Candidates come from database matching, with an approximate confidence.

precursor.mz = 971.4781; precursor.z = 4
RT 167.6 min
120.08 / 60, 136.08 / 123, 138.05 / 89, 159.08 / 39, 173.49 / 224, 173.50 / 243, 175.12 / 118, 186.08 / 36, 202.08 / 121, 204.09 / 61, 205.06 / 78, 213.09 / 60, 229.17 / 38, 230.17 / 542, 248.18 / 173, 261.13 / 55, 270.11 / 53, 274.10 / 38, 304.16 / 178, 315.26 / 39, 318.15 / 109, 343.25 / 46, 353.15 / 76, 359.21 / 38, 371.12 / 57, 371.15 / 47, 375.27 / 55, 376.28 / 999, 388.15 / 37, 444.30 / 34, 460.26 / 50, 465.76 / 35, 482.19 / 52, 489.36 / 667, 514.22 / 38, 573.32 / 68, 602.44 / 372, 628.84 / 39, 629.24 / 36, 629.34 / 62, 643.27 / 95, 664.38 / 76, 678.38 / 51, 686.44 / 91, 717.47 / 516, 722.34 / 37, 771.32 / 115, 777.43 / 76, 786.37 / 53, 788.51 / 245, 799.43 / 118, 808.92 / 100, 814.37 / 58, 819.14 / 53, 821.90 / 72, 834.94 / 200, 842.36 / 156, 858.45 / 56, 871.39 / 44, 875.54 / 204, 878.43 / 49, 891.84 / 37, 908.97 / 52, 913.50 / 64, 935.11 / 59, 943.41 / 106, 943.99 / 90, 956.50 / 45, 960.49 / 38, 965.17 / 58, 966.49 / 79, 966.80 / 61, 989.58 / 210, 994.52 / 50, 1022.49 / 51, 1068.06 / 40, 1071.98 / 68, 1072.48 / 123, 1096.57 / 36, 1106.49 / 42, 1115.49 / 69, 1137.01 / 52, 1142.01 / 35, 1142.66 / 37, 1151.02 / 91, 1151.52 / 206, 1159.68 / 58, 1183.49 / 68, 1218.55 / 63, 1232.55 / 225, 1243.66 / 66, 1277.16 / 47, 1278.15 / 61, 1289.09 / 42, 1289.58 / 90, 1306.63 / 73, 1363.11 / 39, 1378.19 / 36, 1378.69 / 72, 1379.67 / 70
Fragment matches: {"376.28": "y1 +K[TMT6plex]", "489.36": "y2 +L", "602.44": "y3 +L", "717.47": "y4 +D", "788.51": "y5 +A", "875.54": "y6 +S", "989.58": "y7 +N", "1159.68": "y9 +GL", "1071.98": "b16^2", "1115.49": "b17^2 +S", "1151.02": "b18^2 +A", "1232.55": "b19^2 +Y", "1289.09": "b20^2 +L", "1142.66": "y9-NH3", "1106.49": "b17-H2O^2", "1142.01": "b18-H2O^2", "270.11": "int. PDG", "274.10": "int. DGT", "318.15": "int. LM[Oxidation]G", "371.15": "int. PDGT", "388.15": "int. NSAD", "629.24": "int. PDGTEE", "136.08": "immonium Y", "230.17": "cleaved tag", "1072.48": "b16^2 iso1", "1151.52": "b18^2 iso1"}
Proposed peptide: [TMT6plex]-QREEQAEPDGTEEADK[Succinyl]SAYLM[Oxidation]GLNSADLLK[TMT6plex] (0.40)
Precursor neutral mass: 3881.883 Da

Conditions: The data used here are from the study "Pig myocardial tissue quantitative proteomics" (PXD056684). The sample was prepared from Sus scrofa domesticus. The sample: strain: Large White; material: myocardial tissue. The peptides come from proteins digested with trypsin. Instrument: Orbitrap Fusion, HCD.